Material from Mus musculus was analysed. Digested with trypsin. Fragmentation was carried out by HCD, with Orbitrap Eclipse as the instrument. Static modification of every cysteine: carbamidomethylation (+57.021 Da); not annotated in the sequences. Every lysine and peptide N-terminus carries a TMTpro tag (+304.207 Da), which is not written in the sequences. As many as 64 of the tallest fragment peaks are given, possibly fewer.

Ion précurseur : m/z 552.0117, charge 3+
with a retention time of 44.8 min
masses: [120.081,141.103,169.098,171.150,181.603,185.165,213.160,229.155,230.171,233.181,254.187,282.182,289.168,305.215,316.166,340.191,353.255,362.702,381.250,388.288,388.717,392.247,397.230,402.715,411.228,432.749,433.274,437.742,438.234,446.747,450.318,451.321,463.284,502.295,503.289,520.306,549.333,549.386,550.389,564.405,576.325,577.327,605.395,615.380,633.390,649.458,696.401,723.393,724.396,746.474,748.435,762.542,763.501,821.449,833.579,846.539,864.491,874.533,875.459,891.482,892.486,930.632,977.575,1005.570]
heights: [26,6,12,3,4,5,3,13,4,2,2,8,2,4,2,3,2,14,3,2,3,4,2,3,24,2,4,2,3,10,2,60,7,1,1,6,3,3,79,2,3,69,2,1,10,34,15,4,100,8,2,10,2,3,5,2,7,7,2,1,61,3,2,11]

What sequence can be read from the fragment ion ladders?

Precursor at m/z 552.0117 and 3+, hence neutral mass 1653.013 Da.

Series: y; read from: C-terminus; start: water plus a proton (19.018):
y1 451.321: +432.303 = K(+304.21)
y2 550.389: +99.068 = V
y3 649.458: +99.069 = V
y4 762.542: +113.084 = L/I
y5 833.579: +71.037 = A
y6 930.632: +97.053 = P
Gap from the last y ion to MH+: 723.39 = an unassigned stretch

b series read N-terminus first; origin at a proton (1.007):
b1 392.247: +391.240 = S with the terminal +304.21
b2 463.284: +71.037 = A
b3 577.327: +114.043 = N
b4 724.396: +147.069 = F
b5 821.449: +97.053 = P
b6 892.486: +71.037 = A
b7 1005.570: +113.084 = L/I
Beyond the last b ion, up to the whole peptide (MH+, less water): 630.44 = an unassigned stretch

SANFPALVVK is the matched peptide, and its calculated mass is 1653.011 Da. The steps do not tell L from I, so the letters chosen there are not shown by the ladders.

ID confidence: secure, 99%
Fragment annotation: 451.32 (y1+ +K) | 550.39 (y2+ +V) | 649.46 (y3+ +V) | 762.54 (y4+ +L) | 833.58 (y5+ +A) | 930.63 (y6+ +P) | 392.25 (b1+ +S) | 463.28 (b2+ +A) | 577.33 (b3+ +N) | 724.40 (b4+ +F) | 821.45 (b5+ +P) | 892.49 (b6+ +A) | 1005.57 (b7+ +L) | 875.46 (b6-NH3+) | 549.33 (a3+) | 696.40 (a4+) | 864.49 (a6+) | 977.58 (a7+) | 141.10 (int(PA-CO)) | 169.10 (int(PA)) | 185.17 (int(LV-CO)) | 213.16 (int(LV)) | 282.18 (int(PAL)) | 316.17 (int(FPA)) | 381.25 (int(PALV)) | 120.08 (F immonium) | 305.22 (tag ion)